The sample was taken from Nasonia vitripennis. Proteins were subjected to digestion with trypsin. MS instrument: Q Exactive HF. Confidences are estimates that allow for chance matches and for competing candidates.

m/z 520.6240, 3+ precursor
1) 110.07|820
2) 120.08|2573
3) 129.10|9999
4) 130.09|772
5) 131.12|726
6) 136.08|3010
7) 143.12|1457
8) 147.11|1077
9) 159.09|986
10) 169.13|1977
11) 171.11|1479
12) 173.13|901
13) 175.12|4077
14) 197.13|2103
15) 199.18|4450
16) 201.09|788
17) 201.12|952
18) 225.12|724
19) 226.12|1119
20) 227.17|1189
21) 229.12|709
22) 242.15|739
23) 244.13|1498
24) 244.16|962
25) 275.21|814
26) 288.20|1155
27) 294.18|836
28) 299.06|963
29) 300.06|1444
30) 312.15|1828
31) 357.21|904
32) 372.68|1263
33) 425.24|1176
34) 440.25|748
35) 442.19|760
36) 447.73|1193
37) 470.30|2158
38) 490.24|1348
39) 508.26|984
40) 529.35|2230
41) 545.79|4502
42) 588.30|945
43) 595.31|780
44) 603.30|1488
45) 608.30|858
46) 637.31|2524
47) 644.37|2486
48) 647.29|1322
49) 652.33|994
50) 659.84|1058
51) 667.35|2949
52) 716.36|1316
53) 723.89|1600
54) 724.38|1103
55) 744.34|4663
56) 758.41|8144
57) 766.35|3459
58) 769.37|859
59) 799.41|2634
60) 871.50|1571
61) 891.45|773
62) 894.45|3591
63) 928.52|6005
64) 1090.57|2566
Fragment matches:
mz,ion
120.08,imm. F
159.09,imm. W
169.13,b3-H2O^2
175.12,y1
199.18,a2
227.17,b2
357.21,LKD internal
440.25,KDPV internal
447.73,y6^2
470.30,b4
490.24,y3
545.79,y8^2
603.30,y9^2
637.31,y4
667.35,y10^2
723.89,y11^2
766.35,y5
894.45,y6
1090.57,y8
Putative peptide: LLKDPVKEFWER
Confidence: 99%
Molecular formula: C74H114N18O19
Monoisotopic mass: 1558.8508 Da
Precursor mass error: -0.4 ppm
Intensity explained: 36%
Cleavages seen: 9 of 11
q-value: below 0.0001
Protein's organism: Nasonia vitripennis
Residues the ladder does not order: P5-V6, W10-E11
Probable second peptide in the scan: PVDLYQVPGSAPC[+57.0215]R (3+), giving b2 197.13, b3 312.15, b4 425.24, b5 588.30, y6 647.29, b6 716.36, y7 744.34